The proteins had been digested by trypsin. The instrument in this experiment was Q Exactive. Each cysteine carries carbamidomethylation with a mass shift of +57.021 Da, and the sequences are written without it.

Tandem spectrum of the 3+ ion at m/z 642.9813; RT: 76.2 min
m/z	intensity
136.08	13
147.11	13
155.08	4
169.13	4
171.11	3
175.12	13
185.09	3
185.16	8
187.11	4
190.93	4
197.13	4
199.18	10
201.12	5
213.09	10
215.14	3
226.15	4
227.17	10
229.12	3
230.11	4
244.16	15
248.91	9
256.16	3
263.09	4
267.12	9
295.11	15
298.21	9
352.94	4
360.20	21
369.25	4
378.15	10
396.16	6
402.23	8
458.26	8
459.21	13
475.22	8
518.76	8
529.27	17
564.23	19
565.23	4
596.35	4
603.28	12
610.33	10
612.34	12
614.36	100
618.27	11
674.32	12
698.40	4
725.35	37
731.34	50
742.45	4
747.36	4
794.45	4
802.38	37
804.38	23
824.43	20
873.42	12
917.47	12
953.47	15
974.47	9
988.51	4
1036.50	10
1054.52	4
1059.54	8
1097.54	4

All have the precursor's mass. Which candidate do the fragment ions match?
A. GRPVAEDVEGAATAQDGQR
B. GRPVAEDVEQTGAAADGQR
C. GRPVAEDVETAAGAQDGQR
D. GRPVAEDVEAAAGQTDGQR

C, GRPVAEDVETAAGAQDGQR.

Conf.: 0.99
Peak annotations:
731.34  y7
725.35  b7
802.38  y8
360.20  y3
824.43  b8
953.47  b9
175.12  y1
873.42  y9
603.28  y5
674.32  y6
1036.50  b10-H2O
610.33  b6
974.47  y10
475.22  y4
518.76  b10-H2O^2
201.12  internal-VE-CO
169.13  internal-PV-CO
197.13  internal-PV
1054.52  b10
171.11  internal-VA
229.12  internal-VE